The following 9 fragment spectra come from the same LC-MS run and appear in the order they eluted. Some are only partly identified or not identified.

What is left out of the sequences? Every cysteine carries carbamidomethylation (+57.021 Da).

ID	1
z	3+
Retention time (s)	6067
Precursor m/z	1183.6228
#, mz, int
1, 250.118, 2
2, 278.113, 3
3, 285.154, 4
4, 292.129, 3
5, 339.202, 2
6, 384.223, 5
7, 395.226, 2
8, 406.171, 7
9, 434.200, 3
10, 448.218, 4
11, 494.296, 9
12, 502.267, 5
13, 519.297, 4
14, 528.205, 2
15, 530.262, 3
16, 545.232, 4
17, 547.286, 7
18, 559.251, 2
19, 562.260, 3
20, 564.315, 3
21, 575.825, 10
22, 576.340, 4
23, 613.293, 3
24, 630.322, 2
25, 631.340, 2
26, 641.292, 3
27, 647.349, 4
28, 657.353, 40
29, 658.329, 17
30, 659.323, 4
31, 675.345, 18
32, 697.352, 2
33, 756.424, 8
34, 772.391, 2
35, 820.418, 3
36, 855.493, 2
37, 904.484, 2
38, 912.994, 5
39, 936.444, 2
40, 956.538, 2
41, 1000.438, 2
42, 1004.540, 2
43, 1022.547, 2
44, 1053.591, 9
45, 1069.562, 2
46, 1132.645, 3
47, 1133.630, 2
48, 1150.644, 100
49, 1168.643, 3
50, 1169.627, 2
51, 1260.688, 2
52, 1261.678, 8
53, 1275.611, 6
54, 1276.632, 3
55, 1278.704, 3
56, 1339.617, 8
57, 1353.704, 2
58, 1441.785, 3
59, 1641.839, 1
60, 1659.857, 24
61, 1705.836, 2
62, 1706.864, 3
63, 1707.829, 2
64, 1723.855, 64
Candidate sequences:
  RSIQFVDWCPTGFKVGINYQPPTVVPGGDLAK as its M+2 isotope, 85%
Formula: C163H248N42O45S
Order not fixed by the main ion series: R1-K14, V15-Y19, P26-K32
Interpreted peaks: 1150.644 [y12], 657.353 [y7], 575.825 [y12(2+)], 494.296 [internal-PPTVV], 1053.591 [y11], 756.424 [y8], 1261.678 [y13-NH3], 406.171 [internal-NYQ], 384.223 [internal-VGIN], 912.994 [y18(2+)], 285.154 [internal-GIN], 448.218 [internal-GINY], 278.113 [internal-NY], 1278.704 [y13], 292.129 [internal-YQ], 250.118 [internal-NY-CO], 904.484 [y18-NH3(2+)], 1169.627 [y23-NH3(2+)], 395.226 [internal-PPTV], 855.493 [y9], 1260.688 [y13-H2O], 956.538 [y10], 631.340 [y13-NH3(2+)]

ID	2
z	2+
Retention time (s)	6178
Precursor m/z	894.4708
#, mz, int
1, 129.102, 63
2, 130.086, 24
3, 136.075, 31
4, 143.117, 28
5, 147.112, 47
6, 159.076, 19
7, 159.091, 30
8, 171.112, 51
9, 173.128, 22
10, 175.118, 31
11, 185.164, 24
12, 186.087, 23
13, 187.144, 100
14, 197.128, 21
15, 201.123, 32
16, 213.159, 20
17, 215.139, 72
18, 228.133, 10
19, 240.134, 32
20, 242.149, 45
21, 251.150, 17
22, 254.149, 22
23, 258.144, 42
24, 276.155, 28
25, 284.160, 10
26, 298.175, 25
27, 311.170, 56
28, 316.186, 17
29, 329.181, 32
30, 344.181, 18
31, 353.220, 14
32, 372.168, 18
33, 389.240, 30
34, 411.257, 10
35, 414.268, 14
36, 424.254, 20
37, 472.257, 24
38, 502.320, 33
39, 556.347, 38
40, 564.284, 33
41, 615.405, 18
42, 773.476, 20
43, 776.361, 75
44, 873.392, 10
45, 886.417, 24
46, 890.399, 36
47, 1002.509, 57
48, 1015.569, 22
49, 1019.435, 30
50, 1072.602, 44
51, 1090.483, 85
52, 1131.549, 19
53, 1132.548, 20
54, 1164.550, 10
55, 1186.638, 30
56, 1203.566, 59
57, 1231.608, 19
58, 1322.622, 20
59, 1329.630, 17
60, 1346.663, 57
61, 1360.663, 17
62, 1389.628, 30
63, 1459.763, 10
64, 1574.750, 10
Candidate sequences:
  GLASICNGGGGASALLIEK, 99%
Formula: C75H130N22O26S
Precursor error: +1.3 ppm
Order not fixed by the main ion series: G1-L2, G9-A12, S13-A14
Interpreted peaks: 129.102 [y1-H2O], 1346.663 [y14], 311.170 [b4-H2O], 171.112 [b2], 147.112 [y1], 242.149 [b3], 1072.602 [y12], 258.144 [y2-H2O], 502.320 [y4], 329.181 [b4], 389.240 [y3], 1186.638 [y13], 143.117 [a2], 276.155 [y2], 130.086 [y1-NH3], 186.087 [internal-GGA], 1015.569 [y11], 773.476 [y7], 424.254 [b5-H2O], 615.405 [y5], 1459.763 [y15]

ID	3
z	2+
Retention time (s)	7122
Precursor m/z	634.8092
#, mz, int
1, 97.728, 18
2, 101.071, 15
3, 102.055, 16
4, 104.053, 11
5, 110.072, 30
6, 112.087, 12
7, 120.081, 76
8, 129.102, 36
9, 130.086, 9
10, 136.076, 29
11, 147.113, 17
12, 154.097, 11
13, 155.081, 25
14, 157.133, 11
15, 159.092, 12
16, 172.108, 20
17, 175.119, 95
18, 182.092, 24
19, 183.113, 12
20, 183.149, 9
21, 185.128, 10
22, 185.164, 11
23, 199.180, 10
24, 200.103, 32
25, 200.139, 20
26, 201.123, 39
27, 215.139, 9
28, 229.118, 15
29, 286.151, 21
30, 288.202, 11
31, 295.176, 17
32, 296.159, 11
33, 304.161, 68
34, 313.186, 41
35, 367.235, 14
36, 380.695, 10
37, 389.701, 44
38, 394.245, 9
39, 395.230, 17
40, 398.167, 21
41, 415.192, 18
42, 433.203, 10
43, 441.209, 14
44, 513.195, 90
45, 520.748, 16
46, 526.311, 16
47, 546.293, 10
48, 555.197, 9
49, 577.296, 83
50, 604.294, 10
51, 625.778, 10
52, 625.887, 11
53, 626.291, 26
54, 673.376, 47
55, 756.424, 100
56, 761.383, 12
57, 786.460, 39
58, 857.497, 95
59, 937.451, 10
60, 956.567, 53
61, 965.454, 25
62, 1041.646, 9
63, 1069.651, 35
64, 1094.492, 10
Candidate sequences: unassigned

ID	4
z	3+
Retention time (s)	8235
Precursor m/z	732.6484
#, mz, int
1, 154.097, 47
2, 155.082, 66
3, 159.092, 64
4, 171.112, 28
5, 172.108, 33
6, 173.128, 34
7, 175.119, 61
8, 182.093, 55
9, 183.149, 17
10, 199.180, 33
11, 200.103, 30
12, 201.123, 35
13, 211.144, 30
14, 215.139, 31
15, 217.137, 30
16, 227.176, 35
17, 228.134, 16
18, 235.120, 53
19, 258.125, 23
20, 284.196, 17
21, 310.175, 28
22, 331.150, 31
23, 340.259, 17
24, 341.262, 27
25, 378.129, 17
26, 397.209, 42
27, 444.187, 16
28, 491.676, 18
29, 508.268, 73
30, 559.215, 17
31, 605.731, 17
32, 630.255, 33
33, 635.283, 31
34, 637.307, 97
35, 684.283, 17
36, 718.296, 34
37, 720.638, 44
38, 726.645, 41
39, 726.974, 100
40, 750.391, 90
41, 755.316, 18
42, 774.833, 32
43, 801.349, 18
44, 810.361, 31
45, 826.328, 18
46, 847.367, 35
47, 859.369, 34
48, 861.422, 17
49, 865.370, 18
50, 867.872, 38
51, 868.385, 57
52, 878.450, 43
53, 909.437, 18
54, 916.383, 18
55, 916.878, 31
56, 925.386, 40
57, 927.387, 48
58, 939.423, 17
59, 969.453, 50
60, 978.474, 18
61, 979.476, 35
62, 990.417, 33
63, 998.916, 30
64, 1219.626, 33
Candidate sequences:
  QAFDDAIAELDTLNEDSYK with a calcium ion in place of two protons (+37.947 Da) (unlocalised), 90%
Interpreted peaks: 726.974 [precursor-NH3(3+)], 182.093 [b2-H2O], 969.453 [y8], 397.209 [y3], 726.645 [precursor-H2O(3+)], 925.386 [y16(2+)], 867.872 [y15(2+)], 859.369 [y15-NH3(2+)], 718.296 [y12(2+)], 990.417 [y17-NH3(2+)], 630.255 [b6-H2O], 172.108 [a2], 774.833 [y13(2+)], 810.361 [y14(2+)], 916.878 [y16-NH3(2+)], 998.916 [y17(2+)], 200.103 [b2], 310.175 [y2], 801.349 [y14-H2O(2+)], 916.383 [y16-H2O(2+)], 755.316 [y6], 559.215 [b5-H2O], 378.129 [internal-FDD], 444.187 [b4-H2O]

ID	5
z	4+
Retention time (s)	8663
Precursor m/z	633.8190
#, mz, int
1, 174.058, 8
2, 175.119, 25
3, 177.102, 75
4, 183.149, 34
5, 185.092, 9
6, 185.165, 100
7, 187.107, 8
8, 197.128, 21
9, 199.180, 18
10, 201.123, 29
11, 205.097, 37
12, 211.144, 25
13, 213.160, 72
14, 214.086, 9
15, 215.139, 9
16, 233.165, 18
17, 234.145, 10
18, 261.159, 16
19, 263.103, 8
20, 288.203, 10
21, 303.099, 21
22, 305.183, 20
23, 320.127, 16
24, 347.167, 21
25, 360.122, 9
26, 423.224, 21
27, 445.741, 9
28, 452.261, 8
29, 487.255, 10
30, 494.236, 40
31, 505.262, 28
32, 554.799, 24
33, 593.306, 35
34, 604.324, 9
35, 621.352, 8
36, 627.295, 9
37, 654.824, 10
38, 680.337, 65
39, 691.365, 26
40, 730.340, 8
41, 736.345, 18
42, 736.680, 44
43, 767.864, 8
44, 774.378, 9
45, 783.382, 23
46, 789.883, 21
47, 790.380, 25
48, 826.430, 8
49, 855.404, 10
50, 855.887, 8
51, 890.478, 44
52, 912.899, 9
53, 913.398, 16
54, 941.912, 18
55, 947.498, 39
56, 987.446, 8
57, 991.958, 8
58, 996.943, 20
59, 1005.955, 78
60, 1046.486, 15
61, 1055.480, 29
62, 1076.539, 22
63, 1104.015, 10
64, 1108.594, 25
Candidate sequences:
  VILPVSVDEYQVGQLYSVAEASK and a calcium ion in place of two protons (+37.947 Da), position not fixed by the fragments, 90%
Interpreted peaks: 185.165 [a2], 1005.955 [y18(2+)], 213.160 [b2], 1055.480 [y19(2+)], 505.262 [y5], 691.365 [y7], 305.183 [y3], 996.943 [y18-H2O(2+)], 913.398 [y16(2+) M+1], 1046.486 [y19-H2O(2+)], 1104.015 [y20(2+)], 234.145 [y2], 855.404 [y15(2+)], 487.255 [y5-H2O], 912.899 [y16(2+)], 604.324 [y6]

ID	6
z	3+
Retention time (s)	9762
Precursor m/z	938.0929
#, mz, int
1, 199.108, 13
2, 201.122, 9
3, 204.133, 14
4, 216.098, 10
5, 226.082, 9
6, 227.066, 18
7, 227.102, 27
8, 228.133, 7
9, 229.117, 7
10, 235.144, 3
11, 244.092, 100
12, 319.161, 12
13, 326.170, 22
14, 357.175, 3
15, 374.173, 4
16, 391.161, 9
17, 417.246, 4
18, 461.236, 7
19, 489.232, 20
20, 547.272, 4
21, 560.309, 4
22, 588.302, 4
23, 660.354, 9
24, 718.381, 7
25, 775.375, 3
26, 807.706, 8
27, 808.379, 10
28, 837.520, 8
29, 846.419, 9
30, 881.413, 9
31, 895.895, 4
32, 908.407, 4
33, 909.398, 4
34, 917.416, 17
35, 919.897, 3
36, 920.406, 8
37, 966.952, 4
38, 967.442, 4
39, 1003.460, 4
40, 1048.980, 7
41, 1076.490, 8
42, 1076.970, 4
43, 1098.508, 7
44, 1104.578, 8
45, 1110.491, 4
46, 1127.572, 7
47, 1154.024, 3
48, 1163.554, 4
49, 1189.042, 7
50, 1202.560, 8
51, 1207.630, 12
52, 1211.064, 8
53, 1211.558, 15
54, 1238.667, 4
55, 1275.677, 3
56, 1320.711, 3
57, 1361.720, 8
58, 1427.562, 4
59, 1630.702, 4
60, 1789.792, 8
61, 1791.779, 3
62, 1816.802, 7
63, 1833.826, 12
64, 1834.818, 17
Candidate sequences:
  DEFPEVYVPTVFENYVADIEVDGK with a potassium ion in place of a proton (+37.956 Da) (unlocalised), 40%
Interpreted peaks: 326.170 [internal-PEV], 489.232 [internal-PEVY], 227.066 [b2-H2O], 1834.818 [y16 M+1], 917.416 [y16(2+)], 1211.558 [y21(2+) M+1], 204.133 [y2], 1833.826 [y16], 319.161 [y3], 846.419 [y8], 660.354 [y6], 1076.490 [b9], 1202.560 [y21-NH3(2+)], 807.706 [y21(3+)], 1211.064 [y21(2+)], 1816.802 [y16-NH3], 461.236 [internal-YVPT], 588.302 [internal-PEVYV], 374.173 [internal-EFP], 547.272 [y5], 966.952 [y17(2+)], 908.407 [y16-H2O(2+)], 775.375 [y7], 1154.024 [y20-NH3(2+)]

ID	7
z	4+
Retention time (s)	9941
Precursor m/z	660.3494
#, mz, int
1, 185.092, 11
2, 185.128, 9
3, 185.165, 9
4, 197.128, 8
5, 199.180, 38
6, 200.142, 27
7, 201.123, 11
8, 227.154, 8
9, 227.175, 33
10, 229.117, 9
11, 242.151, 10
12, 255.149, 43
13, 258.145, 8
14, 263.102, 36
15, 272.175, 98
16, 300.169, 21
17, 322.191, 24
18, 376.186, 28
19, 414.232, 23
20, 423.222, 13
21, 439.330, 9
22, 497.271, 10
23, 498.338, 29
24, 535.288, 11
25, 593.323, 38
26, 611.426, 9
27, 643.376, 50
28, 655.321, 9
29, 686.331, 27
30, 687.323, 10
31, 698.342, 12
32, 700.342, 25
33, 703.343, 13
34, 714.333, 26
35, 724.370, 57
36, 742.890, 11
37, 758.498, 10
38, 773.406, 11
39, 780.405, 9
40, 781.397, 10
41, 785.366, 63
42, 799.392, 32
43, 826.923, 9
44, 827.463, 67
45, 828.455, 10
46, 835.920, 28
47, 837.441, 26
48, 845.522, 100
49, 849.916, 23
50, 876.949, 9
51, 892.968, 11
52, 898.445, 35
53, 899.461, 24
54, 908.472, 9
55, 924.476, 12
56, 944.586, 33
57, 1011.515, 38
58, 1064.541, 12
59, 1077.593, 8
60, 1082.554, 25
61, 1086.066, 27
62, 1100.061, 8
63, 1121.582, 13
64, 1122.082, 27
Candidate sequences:
  WLPAGDALLQMITIHLPSPVTAQK with a calcium ion in place of two protons (+37.947 Da) (unlocalised), 40%
Interpreted peaks: 272.175 [a2], 827.463 [y8], 724.370 [y20(3+)], 643.376 [y6], 1122.082 [y21(2+) M+1], 1086.066 [y20(2+)], 322.191 [y6(2+)], 849.916 [b15(2+)], 414.232 [y8(2+)], 300.169 [b2], 1121.582 [y21(2+)], 497.271 [internal-PVTAQ], 780.405 [y22(3+)], 258.145 [y2-NH3], 1077.593 [y10]

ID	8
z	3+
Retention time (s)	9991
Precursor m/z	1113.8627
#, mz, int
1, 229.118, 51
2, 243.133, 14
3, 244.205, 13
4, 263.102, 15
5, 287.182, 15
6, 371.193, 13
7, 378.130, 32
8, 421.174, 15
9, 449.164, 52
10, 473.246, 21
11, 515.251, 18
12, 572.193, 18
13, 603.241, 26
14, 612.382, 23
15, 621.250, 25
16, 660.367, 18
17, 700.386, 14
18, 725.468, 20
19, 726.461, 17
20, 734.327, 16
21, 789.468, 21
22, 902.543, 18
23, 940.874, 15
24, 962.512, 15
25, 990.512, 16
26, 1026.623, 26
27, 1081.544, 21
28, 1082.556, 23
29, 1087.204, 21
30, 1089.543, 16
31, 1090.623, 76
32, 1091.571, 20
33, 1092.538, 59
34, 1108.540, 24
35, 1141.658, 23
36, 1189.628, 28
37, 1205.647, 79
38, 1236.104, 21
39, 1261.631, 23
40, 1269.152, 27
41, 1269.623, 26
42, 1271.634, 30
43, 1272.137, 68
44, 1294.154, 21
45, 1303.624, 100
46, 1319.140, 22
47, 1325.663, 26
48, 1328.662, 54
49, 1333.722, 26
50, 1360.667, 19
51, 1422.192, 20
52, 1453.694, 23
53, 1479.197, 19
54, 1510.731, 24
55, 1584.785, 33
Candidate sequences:
  TAFDDAIAELDTLNEDSYKDSTLIM[+15.9949]QLLR with a sodium ion in place of a proton (+21.982 Da) (unlocalised), 40%
Interpreted peaks: 1303.624 [y22(2+)], 1205.647 [y10], 1090.623 [y9], 1272.137 [y22-CH4SO(2+) M+1], 449.164 [internal-AFDD], 378.130 [internal-FDD], 1271.634 [y22-CH4SO(2+)], 603.241 [b6-H2O], 1026.623 [y9-CH4SO], 1333.722 [y11], 621.250 [b6], 1510.731 [y26(2+)], 1141.658 [y10-CH4SO], 612.382 [y5-CH4SO], 789.468 [y6], 725.468 [y6-CH4SO], 902.543 [y7], 1089.543 [y18(2+)], 734.327 [b7], 371.193 [internal-DAIA]

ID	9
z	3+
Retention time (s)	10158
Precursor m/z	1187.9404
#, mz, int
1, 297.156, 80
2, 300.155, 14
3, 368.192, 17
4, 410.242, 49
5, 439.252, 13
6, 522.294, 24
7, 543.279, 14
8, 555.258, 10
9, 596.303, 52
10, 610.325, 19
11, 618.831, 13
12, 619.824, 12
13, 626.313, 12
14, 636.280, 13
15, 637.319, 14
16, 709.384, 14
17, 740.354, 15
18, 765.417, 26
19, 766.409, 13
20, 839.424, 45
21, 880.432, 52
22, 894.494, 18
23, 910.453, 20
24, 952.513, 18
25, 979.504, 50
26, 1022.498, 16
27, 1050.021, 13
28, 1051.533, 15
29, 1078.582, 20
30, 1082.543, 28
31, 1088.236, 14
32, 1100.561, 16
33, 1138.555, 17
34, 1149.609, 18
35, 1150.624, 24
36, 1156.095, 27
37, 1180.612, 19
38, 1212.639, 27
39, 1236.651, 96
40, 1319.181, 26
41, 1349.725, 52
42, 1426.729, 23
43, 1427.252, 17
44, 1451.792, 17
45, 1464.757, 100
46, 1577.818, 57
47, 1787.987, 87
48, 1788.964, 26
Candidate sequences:
  VEAPQALSENVLFGM[+15.9949]GN[+0.9840]PLLDISAVVDKDFLDK, 95%
Formula: C159H253N37O53S
Precursor error: +0.9 ppm
Order not fixed by the main ion series: V1-A3, P4-A6, S8-E9, N10-V11, G14-N17, P18-L19, F30-K33
Interpreted peaks: 1464.757 [y13], 1236.651 [y11], 1787.987 [y16], 297.156 [internal-APQ], 1577.818 [y14], 596.303 [b6], 1349.725 [y12], 880.432 [y7], 979.504 [y8], 410.242 [internal-PQAL], 1082.543 [y20(2+)], 1156.095 [y21(2+)], 1212.639 [y22(2+)], 1319.181 [y24(2+)], 765.417 [y6], 522.294 [y4], 1078.582 [y9], 610.325 [y11-NH3(2+)], 1149.609 [y10], 894.494 [y16(2+)], 1138.555 [b11], 368.192 [internal-APQA], 1022.498 [b10-NH3], 637.319 [y5], 300.155 [b3], 709.384 [b7], 439.252 [internal-N[+0.9840]PLL], 618.831 [y11(2+)], 626.313 [internal-PQALSE]

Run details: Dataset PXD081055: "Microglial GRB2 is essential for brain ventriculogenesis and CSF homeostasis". The sample derives from Mus musculus. Peptides were generated by digestion with trypsin. The instrument was Q Exactive Plus, and the fragmentation method was HCD.